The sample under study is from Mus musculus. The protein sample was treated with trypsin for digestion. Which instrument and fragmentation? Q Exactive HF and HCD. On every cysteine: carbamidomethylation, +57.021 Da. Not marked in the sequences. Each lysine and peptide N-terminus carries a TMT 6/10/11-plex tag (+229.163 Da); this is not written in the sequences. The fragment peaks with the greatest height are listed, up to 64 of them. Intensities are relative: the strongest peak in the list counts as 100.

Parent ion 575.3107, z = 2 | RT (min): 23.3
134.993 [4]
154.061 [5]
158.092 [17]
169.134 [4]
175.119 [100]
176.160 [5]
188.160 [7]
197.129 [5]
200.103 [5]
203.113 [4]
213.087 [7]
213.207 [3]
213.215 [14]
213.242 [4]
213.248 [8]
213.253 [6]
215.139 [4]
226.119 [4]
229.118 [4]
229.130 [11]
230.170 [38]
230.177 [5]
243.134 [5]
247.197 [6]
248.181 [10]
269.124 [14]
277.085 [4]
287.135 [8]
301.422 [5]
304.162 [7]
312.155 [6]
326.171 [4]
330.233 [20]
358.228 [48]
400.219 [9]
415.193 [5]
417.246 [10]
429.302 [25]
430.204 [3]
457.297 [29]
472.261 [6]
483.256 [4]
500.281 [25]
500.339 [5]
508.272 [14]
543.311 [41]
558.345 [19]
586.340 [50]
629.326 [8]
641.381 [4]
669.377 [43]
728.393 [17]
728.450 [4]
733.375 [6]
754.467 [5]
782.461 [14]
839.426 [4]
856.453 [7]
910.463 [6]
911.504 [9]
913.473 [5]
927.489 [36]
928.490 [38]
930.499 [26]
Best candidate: QVEM(+15.99)LER (very strong, 99%)
Error: +0.5 ppm
Share of listed intensity explained: 62%
Bonds covered: 6 of 6
From protein: IQ motif and SEC7 domain-containing protein 1 (Iqsec1, Q8R0S2)
Taxon: Mus musculus
Identified fragments: y1 (175.119), y2 (304.162), y3 (417.246), b1 (358.228), b2 (457.297), b3 (586.340), b4 (733.375), y1-NH3 (158.092), y2-NH3 (287.135), y3-NH3 (400.219), y4-CH4SO (500.281), y5-CH4SO (629.326), y6-CH4SO (728.393), b4-CH4SO (669.377), b5-CH4SO (782.461), b6-CH4SO (911.504), a1 (330.233), a2 (429.302), a3 (558.345), p-CH4SO^2+ (543.311), intact tag (230.170)